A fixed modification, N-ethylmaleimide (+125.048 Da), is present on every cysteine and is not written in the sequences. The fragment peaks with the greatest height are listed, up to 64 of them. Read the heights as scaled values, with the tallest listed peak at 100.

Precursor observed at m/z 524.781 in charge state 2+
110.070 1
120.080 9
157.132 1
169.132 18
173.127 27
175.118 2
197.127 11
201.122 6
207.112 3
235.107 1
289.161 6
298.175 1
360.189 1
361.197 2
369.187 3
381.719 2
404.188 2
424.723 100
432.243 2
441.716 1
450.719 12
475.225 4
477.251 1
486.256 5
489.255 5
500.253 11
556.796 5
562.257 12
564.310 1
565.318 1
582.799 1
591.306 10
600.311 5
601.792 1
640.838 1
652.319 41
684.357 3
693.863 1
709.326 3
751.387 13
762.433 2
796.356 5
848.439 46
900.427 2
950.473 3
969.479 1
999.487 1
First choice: SLPVYQWR, 0.99
Mods: none | Elemental formula: C50H73N13O12 | Calculated mass: 1047.5502 Da | Matched intensity: 69% | Cleavages seen: 6 of 7 | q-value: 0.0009 | Measured neutral mass: 1047.547 Da
Explained peaks: int(PV-CO) 169.13; a2 173.13; y1 175.12; int(PV) 197.13; b2 201.12; b3 298.18; int(PVY) 360.19; y2 361.20; y6++ 424.72; y3 489.26; y4 652.32; y5 751.39; y6 848.44
Probable second peptide in the scan: RFVGHTSDVLSVSFSADNR/4 at m/z 524.26, with y2 289.16; y3 404.19; y4 475.23; y5 562.26; y6 709.33; y7 796.36; b8 900.43

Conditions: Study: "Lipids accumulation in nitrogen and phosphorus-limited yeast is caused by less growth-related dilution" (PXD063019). The study covers Yarrowia lipolytica and Rhodotorula toruloides. The sample was digested using trypsin. Acquired with HCD fragmentation.